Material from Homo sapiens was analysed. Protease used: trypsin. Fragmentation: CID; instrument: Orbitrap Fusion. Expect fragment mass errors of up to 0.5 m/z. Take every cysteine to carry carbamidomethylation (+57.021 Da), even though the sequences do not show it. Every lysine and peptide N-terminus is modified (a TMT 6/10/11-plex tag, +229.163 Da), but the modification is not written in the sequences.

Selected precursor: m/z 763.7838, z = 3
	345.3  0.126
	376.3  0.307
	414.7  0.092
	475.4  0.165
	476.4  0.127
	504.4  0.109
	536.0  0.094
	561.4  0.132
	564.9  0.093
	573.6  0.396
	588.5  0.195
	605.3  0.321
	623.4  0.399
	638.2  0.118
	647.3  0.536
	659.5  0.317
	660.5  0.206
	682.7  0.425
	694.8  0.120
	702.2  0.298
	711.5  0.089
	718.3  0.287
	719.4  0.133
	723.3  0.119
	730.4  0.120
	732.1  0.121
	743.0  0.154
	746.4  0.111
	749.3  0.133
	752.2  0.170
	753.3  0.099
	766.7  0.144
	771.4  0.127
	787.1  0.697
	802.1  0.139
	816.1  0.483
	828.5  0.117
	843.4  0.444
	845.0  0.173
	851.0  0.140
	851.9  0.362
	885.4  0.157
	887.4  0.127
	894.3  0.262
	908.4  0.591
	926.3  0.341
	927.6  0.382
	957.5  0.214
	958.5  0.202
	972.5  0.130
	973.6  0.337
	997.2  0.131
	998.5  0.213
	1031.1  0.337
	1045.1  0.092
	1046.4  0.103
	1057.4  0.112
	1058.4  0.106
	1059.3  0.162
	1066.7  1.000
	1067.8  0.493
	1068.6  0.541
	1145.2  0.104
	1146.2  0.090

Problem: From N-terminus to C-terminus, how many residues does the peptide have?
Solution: Residue count: 14.

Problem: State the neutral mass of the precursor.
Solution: In daltons, 2288.330, from (m/z − 1.00728) × 3.

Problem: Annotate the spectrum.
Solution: 345.3 b1; 376.3 y1; 475.4 y2; 588.5 y3; 605.3 b3; 623.4 y7^2; 659.5 y4; 702.2 b8^2; 718.3 b4; 719.4 b4+i; 766.7 b9^2; 816.1 b10^2; 843.4 y11^2; 851.9 b11^2; 908.4 b12^2; 957.5 b13^2

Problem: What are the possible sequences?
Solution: DMELPTEKEVALVK
Est. probability: 0.99